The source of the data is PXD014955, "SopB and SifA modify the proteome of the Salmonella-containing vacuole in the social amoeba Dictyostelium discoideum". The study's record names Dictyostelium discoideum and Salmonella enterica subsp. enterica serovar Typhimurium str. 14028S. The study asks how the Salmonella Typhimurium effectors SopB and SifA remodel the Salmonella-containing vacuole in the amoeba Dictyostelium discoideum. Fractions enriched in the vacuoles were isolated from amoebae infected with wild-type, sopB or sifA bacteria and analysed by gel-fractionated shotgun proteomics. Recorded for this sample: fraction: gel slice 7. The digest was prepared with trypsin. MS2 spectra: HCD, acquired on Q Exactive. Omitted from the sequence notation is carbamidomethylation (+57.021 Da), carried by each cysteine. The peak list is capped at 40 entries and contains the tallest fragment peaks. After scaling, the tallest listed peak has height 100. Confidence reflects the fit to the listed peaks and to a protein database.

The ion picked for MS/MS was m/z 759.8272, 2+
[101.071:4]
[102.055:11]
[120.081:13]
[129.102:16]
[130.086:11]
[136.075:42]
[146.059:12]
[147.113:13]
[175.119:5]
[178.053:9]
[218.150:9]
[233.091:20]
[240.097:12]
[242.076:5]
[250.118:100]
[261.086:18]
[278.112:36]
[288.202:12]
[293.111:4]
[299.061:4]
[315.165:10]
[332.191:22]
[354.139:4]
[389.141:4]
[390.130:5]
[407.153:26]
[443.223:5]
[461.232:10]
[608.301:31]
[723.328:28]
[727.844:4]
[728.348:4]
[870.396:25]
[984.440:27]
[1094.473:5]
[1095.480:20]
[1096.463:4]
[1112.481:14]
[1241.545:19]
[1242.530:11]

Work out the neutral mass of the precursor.
1517.640 Da, obtained as 2 × (m/z − 1.00728).

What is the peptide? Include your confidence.
NYEQNFDFENAK - 99%

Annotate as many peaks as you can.
a2 250.118
immonium Y 136.075
b2 278.112
y5 608.301
y6 723.328
y8 984.440
b3 407.153
y7 870.396
y3 332.191
y9-NH3 1095.480
y10 1241.545
b2-NH3 261.086
y1-H2O 129.102
y9 1112.481
immonium F 120.081
y1 147.113
immonium E 102.055
y1-NH3 130.086
y4 461.232
y3-NH3 315.165
y2 218.150
b3-NH3 390.130
y4-H2O 443.223
y9-H2O 1094.473
b3-H2O 389.141
immonium Q 101.071
internal YE 293.111